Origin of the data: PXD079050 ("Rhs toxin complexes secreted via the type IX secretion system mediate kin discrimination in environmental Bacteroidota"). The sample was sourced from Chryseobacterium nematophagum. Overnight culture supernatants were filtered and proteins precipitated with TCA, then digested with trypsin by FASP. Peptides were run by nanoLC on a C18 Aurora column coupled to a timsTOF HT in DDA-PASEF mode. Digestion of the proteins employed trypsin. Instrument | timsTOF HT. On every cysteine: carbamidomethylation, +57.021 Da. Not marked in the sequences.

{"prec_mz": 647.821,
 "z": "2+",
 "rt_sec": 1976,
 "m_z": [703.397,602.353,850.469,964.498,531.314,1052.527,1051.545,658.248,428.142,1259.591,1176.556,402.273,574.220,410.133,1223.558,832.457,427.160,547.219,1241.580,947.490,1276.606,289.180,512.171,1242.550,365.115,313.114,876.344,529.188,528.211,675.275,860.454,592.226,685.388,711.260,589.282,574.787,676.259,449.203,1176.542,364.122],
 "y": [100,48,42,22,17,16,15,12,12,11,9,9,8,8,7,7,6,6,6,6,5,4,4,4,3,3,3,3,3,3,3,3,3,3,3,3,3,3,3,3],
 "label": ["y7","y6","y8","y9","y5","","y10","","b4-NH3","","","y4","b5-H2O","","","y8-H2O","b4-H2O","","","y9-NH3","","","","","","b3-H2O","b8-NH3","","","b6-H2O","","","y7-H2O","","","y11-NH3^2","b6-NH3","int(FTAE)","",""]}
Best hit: ENSNFTAELAAK 0.99
Modified residues: none
Elemental formula: C55H87N15O21
Theoretical neutral mass: 1293.6201 Da
Explained intensity: 72%
Bonds covered: 7 of 11